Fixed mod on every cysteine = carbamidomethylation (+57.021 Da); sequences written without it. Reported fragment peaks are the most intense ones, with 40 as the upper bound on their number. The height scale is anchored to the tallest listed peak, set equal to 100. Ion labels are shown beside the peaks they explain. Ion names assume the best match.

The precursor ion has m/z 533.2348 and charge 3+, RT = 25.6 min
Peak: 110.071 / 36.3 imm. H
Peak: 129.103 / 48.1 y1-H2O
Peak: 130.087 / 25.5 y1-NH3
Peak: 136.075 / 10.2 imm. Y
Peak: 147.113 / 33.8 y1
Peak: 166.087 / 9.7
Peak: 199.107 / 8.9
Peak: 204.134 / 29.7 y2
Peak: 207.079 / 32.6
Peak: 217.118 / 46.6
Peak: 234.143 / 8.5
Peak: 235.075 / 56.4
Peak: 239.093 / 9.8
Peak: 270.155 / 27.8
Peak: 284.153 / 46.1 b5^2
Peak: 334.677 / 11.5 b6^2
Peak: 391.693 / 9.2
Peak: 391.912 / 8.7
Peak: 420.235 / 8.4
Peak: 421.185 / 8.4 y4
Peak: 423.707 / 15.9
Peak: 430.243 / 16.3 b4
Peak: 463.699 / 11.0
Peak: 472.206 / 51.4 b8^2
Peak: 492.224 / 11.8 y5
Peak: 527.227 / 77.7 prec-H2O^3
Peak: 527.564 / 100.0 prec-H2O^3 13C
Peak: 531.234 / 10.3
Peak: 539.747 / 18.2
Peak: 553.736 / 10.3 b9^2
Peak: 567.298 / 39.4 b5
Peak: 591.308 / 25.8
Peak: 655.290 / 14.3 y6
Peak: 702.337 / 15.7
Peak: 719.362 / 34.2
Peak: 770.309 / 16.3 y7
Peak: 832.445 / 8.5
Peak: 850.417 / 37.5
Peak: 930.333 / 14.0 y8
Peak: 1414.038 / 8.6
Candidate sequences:
#1 RTATHTCDYAGCGK (0.99)
Error: +3.3 ppm; Bonds covered: 9 of 13; From protein: Krueppel-like factor 4 (KLF4, O43474); Location: 426-439; Organism: Homo sapiens; Neutral mass: 1596.683 Da; Order not shown by the fragments: R1-T4, G11-C12

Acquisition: Biological source: Homo sapiens. Recorded for this sample: material: colorectal tissue, microdissected cells (FFPE); clinical group: normal mucosa. Digestion of the proteins employed trypsin. Dissociation method: HCD.